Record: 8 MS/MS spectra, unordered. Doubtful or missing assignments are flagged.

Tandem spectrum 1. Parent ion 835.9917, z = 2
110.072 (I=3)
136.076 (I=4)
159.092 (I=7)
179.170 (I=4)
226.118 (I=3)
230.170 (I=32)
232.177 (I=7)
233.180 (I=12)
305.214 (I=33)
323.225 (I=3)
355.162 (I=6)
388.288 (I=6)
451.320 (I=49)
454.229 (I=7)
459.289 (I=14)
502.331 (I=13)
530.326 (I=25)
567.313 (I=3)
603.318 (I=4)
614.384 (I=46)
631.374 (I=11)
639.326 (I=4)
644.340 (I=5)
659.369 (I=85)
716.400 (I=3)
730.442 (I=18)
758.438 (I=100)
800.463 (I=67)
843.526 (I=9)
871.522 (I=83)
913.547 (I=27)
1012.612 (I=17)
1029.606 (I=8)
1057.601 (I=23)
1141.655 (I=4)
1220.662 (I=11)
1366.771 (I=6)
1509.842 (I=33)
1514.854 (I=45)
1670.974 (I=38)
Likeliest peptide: (+304.21)-PGAEVIWYK(+304.21)
Match probability: 99%
Precursor error: -0.0 ppm
Share of listed intensity explained: 79%
Cleavages seen: 7 of 8
Protein's organism: Homo sapiens
Stretches of unproven order: P1-G2
Annotated peaks: 451.320 -> y1+, 614.384 -> y2+, 800.463 -> y3+, 913.547 -> y4+, 1012.612 -> y5+, 1141.655 -> y6+, 459.289 -> b2+, 530.326 -> b3+, 659.369 -> b4+, 758.438 -> b5+, 871.522 -> b6+, 1057.601 -> b7+, 1220.662 -> b8+, 502.331 -> a3+, 631.374 -> a4+, 730.442 -> a5+, 843.526 -> a6+, 1029.606 -> a7+, 1670.974 -> precursor+, 136.076 -> immonium Y, 159.092 -> immonium W, 305.214 -> cleaved tag

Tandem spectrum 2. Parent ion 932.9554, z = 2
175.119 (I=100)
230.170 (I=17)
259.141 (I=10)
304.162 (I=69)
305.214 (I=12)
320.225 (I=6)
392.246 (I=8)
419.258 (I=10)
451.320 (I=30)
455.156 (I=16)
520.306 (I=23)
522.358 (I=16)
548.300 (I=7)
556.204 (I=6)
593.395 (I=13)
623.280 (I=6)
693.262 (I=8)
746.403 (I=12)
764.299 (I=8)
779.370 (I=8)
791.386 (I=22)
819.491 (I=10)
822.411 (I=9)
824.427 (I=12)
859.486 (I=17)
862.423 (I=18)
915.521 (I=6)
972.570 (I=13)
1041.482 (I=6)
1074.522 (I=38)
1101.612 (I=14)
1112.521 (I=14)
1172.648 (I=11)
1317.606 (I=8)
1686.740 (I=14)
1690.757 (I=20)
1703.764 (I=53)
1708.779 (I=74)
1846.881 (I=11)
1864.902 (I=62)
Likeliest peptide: (+304.21)-SQPELIEAHTC(+47.98)ER
Match probability: 90%
Precursor error: +0.3 ppm
Share of listed intensity explained: 46%
Cleavages seen: 11 of 12
Protein's organism: Homo sapiens
Stretches of unproven order: P3-E4
Annotated peaks: 175.119 -> y1+, 304.162 -> y2+, 455.156 -> y3+, 556.204 -> y4+, 693.262 -> y5+, 764.299 -> y6+, 392.246 -> b1+, 520.306 -> b2+, 746.403 -> b4+, 859.486 -> b5+, 972.570 -> b6+, 1101.612 -> b7+, 1172.648 -> b8+, 1864.902 -> precursor+, 305.214 -> cleaved tag

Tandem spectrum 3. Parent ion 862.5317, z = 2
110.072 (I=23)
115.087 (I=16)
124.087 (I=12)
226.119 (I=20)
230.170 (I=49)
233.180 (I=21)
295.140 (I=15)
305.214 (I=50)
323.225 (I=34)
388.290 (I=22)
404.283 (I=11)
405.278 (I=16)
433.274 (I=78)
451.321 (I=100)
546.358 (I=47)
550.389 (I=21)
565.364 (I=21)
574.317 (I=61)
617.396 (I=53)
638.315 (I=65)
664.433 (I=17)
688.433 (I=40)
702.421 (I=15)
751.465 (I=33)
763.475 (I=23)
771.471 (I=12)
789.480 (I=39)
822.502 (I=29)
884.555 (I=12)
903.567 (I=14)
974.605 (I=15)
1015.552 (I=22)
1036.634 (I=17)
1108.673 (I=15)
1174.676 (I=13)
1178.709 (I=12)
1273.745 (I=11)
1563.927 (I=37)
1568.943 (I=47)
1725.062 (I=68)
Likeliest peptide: (+304.21)-QLAATLASNVK(+304.21)
Match probability: 99%
Precursor error: -0.0 ppm
Share of listed intensity explained: 49%
Cleavages seen: 10 of 10
Protein's organism: Homo sapiens
Stretches of unproven order: none
Annotated peaks: 451.321 -> y1+, 550.389 -> y2+, 664.433 -> y3+, 751.465 -> y4+, 822.502 -> y5+, 1036.634 -> y7+, 1178.709 -> y9+, 433.274 -> b1+, 546.358 -> b2+, 617.396 -> b3+, 688.433 -> b4+, 789.480 -> b5+, 1174.676 -> b9+, 1273.745 -> b10+, 771.471 -> b5-H2O+, 884.555 -> b6-H2O+, 405.278 -> a1+, 305.214 -> cleaved tag

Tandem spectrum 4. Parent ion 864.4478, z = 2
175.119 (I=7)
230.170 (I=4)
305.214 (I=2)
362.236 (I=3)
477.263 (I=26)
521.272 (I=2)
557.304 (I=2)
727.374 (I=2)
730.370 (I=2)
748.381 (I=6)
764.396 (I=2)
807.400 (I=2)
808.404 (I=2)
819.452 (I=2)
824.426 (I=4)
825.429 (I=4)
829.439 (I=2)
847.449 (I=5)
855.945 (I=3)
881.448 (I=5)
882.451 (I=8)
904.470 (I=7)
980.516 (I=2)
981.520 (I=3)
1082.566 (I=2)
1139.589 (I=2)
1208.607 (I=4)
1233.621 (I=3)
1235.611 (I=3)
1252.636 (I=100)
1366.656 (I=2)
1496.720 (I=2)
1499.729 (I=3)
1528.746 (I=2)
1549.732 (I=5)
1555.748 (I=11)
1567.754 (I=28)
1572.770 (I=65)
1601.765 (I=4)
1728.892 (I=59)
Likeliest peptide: (+304.21)-GDP(+15.99)GTVGPP(+15.99)GPVGER
Match probability: 70%
Annotated peaks: 175.119 -> y1+, 557.304 -> y5+, 727.374 -> y7+, 824.426 -> y8+, 881.448 -> y9+, 980.516 -> y10+, 1366.656 -> y14+, 362.236 -> b1+, 477.263 -> b2+, 748.381 -> b5+, 847.449 -> b6+, 904.470 -> b7+, 807.400 -> y8-NH3+, 1233.621 -> y13-H2O+, 730.370 -> b5-H2O+, 829.439 -> b6-H2O+, 819.452 -> a6+, 521.272 -> PP(+15.99)GPVG internal, 305.214 -> cleaved tag, 808.404 -> y8-NH3+ isotope

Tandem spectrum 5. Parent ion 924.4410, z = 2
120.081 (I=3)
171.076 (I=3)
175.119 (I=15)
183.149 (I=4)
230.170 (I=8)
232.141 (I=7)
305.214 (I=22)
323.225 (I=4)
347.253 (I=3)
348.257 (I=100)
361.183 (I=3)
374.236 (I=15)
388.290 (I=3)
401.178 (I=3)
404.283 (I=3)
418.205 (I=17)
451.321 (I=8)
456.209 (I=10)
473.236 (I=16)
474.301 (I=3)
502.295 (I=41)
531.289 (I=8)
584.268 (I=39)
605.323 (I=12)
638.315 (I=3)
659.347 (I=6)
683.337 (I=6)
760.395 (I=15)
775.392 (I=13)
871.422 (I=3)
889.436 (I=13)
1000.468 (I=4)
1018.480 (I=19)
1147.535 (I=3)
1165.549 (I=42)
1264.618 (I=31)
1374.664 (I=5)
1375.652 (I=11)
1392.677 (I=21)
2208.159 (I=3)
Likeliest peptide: (+304.21)-C(+47.98)QVFEETQIGGER
Match probability: 90%
Precursor error: -0.9 ppm
Share of listed intensity explained: 55%
Cleavages seen: 11 of 12
Protein's organism: Homo sapiens
Stretches of unproven order: G11-E12
Annotated peaks: 175.119 -> y1+, 361.183 -> y3+, 418.205 -> y4+, 531.289 -> y5+, 659.347 -> y6+, 760.395 -> y7+, 889.436 -> y8+, 1018.480 -> y9+, 1165.549 -> y10+, 1264.618 -> y11+, 1392.677 -> y12+, 456.209 -> b1+, 584.268 -> b2+, 683.337 -> b3+, 401.178 -> y4-NH3+, 871.422 -> y8-H2O+, 1000.468 -> y9-H2O+, 1147.535 -> y10-H2O+, 1374.664 -> y12-H2O+, 1375.652 -> y12-NH3+, 120.081 -> immonium F, 305.214 -> cleaved tag

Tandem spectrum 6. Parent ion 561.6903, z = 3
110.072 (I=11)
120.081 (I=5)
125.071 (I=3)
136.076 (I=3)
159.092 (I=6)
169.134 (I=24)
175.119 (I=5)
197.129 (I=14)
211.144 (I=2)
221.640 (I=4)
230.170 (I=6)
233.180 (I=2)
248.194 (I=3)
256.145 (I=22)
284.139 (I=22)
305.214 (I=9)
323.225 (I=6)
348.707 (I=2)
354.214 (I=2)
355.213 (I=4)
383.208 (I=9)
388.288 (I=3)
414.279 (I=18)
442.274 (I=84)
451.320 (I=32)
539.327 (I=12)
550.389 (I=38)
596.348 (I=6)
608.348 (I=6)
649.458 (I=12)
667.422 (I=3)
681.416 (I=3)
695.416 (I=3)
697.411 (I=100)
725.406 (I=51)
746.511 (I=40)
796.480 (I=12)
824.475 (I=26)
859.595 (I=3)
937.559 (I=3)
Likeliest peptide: (+304.21)-HPWVLPVVK(+304.21)
Match probability: 99%
Precursor error: -2.3 ppm
Share of listed intensity explained: 90%
Cleavages seen: 8 of 8
Protein's organism: Homo sapiens
Stretches of unproven order: none
Annotated peaks: 451.320 -> y1+, 550.389 -> y2+, 649.458 -> y3+, 746.511 -> y4+, 859.595 -> y5+, 442.274 -> b1+, 221.640 -> b1++, 539.327 -> b2+, 725.406 -> b3+, 824.475 -> b4+, 937.559 -> b5+, 414.279 -> a1+, 697.411 -> a3+, 796.480 -> a4+, 169.134 -> PV-CO internal, 197.129 -> PV internal, 211.144 -> LP internal, 256.145 -> PW-CO internal, 284.139 -> PW internal, 383.208 -> PWV internal, 110.072 -> immonium H, 159.092 -> immonium W, 305.214 -> cleaved tag

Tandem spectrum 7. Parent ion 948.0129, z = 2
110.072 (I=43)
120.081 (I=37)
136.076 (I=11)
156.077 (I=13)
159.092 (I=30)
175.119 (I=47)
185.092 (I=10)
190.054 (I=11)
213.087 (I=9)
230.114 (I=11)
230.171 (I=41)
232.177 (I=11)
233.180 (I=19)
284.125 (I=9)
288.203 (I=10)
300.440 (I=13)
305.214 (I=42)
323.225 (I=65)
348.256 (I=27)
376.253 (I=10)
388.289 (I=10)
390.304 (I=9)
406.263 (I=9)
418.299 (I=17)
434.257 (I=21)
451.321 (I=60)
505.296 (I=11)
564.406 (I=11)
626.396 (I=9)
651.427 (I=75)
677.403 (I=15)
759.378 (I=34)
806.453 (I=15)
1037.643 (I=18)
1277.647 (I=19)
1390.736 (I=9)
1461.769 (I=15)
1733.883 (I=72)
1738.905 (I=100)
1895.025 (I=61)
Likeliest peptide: (+304.21)-EAINVEQ(+0.98)AFQTIAR
Match probability: 55%
Alternatives: (+304.21)-EAIN(+0.98)VEQAFQTIAR (prob. 25%)
Localization is not certain.
Annotated peaks for the first candidate: 175.119 -> y1+, 806.453 -> y7+, 1277.647 -> y11+, 1390.736 -> y12+, 1461.769 -> y13+, 434.257 -> b1+, 505.296 -> b2+, 406.263 -> a1+, 1895.025 -> precursor+, 120.081 -> immonium F, 305.214 -> cleaved tag

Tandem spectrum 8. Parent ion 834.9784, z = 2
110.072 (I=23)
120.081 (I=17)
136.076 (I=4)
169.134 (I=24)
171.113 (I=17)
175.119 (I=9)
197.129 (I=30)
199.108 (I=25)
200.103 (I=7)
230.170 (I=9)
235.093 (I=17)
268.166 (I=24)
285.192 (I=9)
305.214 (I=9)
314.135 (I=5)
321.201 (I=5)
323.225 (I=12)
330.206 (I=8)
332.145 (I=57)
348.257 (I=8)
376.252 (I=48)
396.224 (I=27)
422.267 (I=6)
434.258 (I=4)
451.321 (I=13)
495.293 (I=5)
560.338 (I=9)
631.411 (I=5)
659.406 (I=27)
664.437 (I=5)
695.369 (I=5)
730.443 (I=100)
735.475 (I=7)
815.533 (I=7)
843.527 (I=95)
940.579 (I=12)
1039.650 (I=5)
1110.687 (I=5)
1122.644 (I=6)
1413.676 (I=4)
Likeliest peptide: (+304.21)-APSVALPVAQVPTD
Match probability: 99%
Precursor error: +0.2 ppm
Share of listed intensity explained: 80%
Cleavages seen: 10 of 13
Protein's organism: Homo sapiens
Stretches of unproven order: P2-S3, Q10-V11, T13-D14
Annotated peaks: 235.093 -> y2+, 332.145 -> y3+, 376.252 -> b1+, 560.338 -> b3+, 659.406 -> b4+, 730.443 -> b5+, 843.527 -> b6+, 940.579 -> b7+, 1039.650 -> b8+, 1110.687 -> b9+, 314.135 -> y3-H2O+, 348.257 -> a1+, 631.411 -> a4+, 815.533 -> a6+, 169.134 -> PV-CO internal, 171.113 -> VA internal, 197.129 -> PV internal, 199.108 -> PT internal, 200.103 -> AQ internal, 268.166 -> PVA internal, 396.224 -> PVAQ internal, 495.293 -> PVAQV internal, 305.214 -> cleaved tag

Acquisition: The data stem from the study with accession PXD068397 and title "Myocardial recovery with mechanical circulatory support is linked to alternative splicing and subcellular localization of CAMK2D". Derived from Homo sapiens. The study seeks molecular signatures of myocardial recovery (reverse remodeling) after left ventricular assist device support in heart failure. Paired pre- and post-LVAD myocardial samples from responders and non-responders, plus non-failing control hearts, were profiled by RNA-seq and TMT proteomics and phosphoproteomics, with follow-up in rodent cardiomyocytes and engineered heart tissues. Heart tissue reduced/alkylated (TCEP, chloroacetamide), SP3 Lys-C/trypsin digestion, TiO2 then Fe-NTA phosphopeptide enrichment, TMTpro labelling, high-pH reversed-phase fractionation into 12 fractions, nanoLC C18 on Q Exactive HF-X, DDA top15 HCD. The protease here was trypsin. Instrument: Q Exactive HF-X. Fragment peaks have been charge-reduced to 1+ wherever their charge could be determined.